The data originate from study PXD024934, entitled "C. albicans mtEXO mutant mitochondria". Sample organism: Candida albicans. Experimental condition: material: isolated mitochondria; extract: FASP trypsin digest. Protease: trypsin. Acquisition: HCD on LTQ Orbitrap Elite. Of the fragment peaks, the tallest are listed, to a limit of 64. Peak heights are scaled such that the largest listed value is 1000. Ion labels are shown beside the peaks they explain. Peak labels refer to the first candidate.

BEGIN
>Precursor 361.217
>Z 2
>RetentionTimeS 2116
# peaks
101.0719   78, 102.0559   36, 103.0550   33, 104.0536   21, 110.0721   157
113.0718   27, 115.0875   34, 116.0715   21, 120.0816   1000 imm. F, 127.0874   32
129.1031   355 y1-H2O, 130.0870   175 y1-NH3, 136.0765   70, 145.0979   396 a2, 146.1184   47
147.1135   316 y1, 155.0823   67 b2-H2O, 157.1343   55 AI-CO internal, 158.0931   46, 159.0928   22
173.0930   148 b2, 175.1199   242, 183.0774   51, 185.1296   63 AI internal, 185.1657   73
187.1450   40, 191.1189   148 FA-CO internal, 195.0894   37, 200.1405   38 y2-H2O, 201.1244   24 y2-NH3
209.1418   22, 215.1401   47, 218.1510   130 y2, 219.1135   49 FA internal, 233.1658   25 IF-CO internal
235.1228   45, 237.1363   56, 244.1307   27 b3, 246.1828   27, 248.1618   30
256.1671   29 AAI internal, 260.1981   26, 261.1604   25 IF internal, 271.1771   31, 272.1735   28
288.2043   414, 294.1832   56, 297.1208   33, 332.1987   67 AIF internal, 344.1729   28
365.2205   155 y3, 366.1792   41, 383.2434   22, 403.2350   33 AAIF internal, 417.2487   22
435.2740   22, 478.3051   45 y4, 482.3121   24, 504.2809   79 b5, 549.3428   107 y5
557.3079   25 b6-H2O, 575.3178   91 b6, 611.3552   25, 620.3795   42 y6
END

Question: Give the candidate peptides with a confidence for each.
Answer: TAAIFAK, 0.99

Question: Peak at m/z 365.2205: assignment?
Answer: The identity of the m/z 365.2205 peak is y3: the last 3 residues (FAK), charge 1+.